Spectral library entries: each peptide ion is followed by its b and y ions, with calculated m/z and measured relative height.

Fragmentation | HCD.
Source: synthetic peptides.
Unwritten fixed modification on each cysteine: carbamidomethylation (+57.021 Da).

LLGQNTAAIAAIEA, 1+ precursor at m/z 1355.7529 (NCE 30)
227.175 16 b2
412.255 21 b4
627.346 27 b6
698.383 41 b7
769.420 100 b8
882.504 56 b9
953.541 68 b10
1024.579 75 b11

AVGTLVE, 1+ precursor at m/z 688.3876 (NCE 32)
148.060 14 y1
171.113 58 b2
228.134 31 b3
247.129 59 y2
329.182 100 b4
360.213 14 y3
442.266 97 b5
461.261 3 y4
518.282 3 y5
541.334 17 b6

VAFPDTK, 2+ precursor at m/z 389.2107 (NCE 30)
147.113 23 y1
171.113 35 b2
230.624 3 y4++
248.160 60 y2
304.158 2 y5++
363.187 12 y3
460.240 100 y4
607.309 52 y5
678.346 44 y6

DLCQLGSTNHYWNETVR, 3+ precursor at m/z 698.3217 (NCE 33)
175.119 39 y1
229.118 40 b2
274.187 6 y2
375.235 20 y3
389.149 37 b3
504.278 11 y4
517.208 11 b4
552.765 26 y8++
609.786 12 y9++
618.321 32 y5
630.292 3 b5
703.826 20 y11++
732.337 100 y12++
788.879 73 y13++
804.400 70 y6
852.908 13 y14++
932.923 27 y15++
967.463 56 y7
1104.522 19 y8
1218.565 9 y9
1319.613 4 y10

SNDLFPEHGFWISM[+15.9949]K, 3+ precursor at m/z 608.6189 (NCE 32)
147.113 10 y1
202.082 33 b2
294.148 8 y2
317.109 53 b3
381.180 24 y3
430.193 4 b4
494.264 7 y4
511.250 36 y8++
575.771 5 y9++
624.298 100 y10++
680.344 10 y5
697.832 58 y11++
811.887 13 y13++
827.412 5 y6
884.433 19 y7
1021.492 13 y8
1150.535 7 y9
1247.588 16 y10

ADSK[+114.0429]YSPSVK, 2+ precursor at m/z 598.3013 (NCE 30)
147.113 43 y1
187.071 15 b2
246.181 11 y2
274.103 5 b3
333.213 9 y3
430.266 65 y4
461.753 12 y7++
505.269 61 y8++
516.241 11 b4
517.298 58 y5
562.783 12 y9++
679.305 12 b5
680.361 100 y6
766.337 14 b6
922.499 15 y7
950.421 7 b8
1009.531 18 y8
1049.490 10 b9

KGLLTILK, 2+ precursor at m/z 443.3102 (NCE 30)
147.113 85 y1
186.124 6 b2
260.197 54 y2
299.208 2 b3
373.281 18 y3
513.340 32 b5
626.424 52 b6
700.497 20 y6
739.508 27 b7
757.518 100 y7

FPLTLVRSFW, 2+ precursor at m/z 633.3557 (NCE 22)
205.097 23 y1
245.128 31 b2
358.213 21 b3
459.260 14 b4
511.295 9 y8++
531.311 24 b9++
559.821 100 y9++
572.344 18 b5
595.299 18 y4
671.413 5 b6
694.367 35 y5
807.451 24 y6
827.514 4 b7
908.499 53 y7
914.546 5 b8
1021.583 40 y8
1061.614 22 b9
1118.636 8 y9